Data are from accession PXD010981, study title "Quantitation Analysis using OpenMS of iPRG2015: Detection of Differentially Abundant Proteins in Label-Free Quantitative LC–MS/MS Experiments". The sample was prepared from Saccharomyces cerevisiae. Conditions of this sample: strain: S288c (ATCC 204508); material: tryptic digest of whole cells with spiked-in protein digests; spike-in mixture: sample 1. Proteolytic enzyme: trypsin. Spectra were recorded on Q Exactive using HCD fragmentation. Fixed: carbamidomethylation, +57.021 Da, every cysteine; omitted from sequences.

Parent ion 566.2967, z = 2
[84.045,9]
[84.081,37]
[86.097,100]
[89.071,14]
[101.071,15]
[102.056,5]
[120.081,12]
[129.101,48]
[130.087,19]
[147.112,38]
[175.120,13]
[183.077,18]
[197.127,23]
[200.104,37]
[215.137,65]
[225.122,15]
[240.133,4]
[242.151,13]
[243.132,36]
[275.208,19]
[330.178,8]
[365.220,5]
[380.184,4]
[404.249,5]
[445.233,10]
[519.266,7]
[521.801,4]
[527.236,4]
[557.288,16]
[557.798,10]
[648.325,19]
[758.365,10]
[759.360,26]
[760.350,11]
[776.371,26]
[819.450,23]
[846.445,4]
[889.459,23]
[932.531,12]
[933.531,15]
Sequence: ELIQEDEKK
How sure: confident, 99%
Molecular formula: C48H82N12O19 | Explained intensity: 68% | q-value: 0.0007 | Protein match: Epsin-3 (ENT3, P47160) | Location: 253-261 | Taxon: Saccharomyces cerevisiae | Precursor neutral mass: 1130.579 Da
Fragment assignments:
m/z 84.045: imm E-H2O
m/z 84.081: imm K-NH3
m/z 86.097: imm L/I
m/z 101.071: imm Q
m/z 102.056: a1
m/z 129.101: y1-H2O
m/z 130.087: y1-NH3
m/z 147.112: y1
m/z 215.137: a2
m/z 225.122: b2-H2O
m/z 242.151: internal IQ
m/z 243.132: b2
m/z 275.208: y2
m/z 380.184: y6-NH3++
m/z 404.249: y3
m/z 445.233: y7++
m/z 557.288: parent-H2O++
m/z 648.325: y5
m/z 758.365: y6-H2O
m/z 776.371: y6
m/z 889.459: y7